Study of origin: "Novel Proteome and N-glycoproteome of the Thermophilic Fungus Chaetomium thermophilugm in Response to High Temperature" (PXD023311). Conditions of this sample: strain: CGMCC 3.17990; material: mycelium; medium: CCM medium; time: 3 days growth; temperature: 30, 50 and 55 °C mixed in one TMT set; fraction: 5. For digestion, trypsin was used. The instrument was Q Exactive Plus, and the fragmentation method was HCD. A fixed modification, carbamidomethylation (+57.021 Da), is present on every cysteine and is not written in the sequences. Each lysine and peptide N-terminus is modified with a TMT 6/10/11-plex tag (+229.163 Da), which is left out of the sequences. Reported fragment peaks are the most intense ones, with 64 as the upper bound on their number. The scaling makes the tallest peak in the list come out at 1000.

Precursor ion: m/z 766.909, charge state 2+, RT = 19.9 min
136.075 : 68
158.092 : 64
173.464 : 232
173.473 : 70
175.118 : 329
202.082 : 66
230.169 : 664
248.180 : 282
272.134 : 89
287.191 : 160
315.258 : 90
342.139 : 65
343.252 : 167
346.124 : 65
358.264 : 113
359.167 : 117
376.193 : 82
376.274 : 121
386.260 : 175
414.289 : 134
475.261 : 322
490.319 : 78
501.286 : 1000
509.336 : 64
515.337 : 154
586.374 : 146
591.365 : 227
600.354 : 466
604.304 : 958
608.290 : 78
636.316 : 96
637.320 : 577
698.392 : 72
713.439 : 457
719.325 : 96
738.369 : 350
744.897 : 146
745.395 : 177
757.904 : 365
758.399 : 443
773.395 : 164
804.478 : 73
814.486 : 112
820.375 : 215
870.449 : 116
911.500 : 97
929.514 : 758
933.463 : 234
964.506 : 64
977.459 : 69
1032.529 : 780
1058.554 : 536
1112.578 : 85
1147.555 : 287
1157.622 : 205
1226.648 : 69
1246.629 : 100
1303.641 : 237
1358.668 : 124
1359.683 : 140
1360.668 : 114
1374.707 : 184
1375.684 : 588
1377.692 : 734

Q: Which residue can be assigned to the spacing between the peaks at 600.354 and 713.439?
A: A residue mass of 113.084, that of leucine or isoleucine (L/I), matches the observed gap of 113.085.

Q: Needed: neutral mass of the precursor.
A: Subtract 1.00728 from the m/z and multiply the result by 2: 1531.803 Da.

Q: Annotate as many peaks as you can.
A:
  158.092 y1-NH3
  175.118 y1
  202.082 int SN
  230.169 whole tag
  272.134 y2-NH3
  287.191 b1
  346.124 int TN[+0.9840]E
  358.264 a2
  359.167 y3-NH3
  376.193 y3
  386.260 b2
  475.261 y4
  501.286 b3
  600.354 b4
  604.304 y5
  713.439 b5
  719.325 y6
  757.904 p-H2O^2
  758.399 p-NH3^2
  814.486 b6
  820.375 y7
  911.500 b7-H2O
  929.514 b7
  933.463 y8
  1032.529 y9
  1058.554 b8
  1147.555 y10
  1157.622 b9
  1226.648 b10-H2O
  1246.629 y11

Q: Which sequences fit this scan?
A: {"GVDVITN[+0.9840]EVSNR": "secure, 99%"}

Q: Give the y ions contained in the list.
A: y1, y3, y4, y5, y6, y7, y8, y9, y10 and y11.

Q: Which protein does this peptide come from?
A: Uncharacterized protein (CTHT_0029880, G0S8H3, Chaetomium thermophilum), residues 22 to 33.

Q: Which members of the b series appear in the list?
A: b1, b2, b3, b4, b5, b6, b7, b8 and b9.